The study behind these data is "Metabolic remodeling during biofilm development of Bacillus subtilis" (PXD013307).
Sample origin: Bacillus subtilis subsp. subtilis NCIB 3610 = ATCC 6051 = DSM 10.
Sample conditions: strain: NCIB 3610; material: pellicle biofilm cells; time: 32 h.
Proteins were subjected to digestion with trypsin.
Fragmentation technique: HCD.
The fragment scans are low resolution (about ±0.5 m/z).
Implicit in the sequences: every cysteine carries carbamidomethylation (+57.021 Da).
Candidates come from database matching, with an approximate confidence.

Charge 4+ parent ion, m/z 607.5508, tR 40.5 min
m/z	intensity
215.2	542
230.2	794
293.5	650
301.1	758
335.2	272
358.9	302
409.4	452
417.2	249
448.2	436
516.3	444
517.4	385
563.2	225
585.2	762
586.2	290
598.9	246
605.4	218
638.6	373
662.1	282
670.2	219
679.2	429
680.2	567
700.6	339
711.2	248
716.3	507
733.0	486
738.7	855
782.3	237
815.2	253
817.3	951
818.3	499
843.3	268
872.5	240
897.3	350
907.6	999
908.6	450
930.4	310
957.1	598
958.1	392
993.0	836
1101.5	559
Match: TINDAVADRPDDLTITMHICR, firm, 99%
Chemical formula: C100H167N31O35S2; Calculated monoisotopic mass: 2426.1682 Da; Precursor mass error: +2.4 ppm; Share of listed intensity explained: 48%; Species: Bacillus subtilis; Observed mass: 2426.174 Da
Matched peaks:
335.2 → y(2)
448.2 → y(3)
585.2 → y(4)
716.3 → y(5)
817.3 → y(6)
930.4 → y(7)
516.3 → y(8)(2+)
907.6 → y(15)(2+)
605.4 → y(15)(3+)
957.1 → y(16)(2+)
638.6 → y(16)(3+)
662.1 → y(17)(3+)
700.6 → y(18)(3+)
215.2 → b(2)
782.3 → b(8)-H2O
301.1 → a(3)
586.2 → y(4) iso1
818.3 → y(6) iso1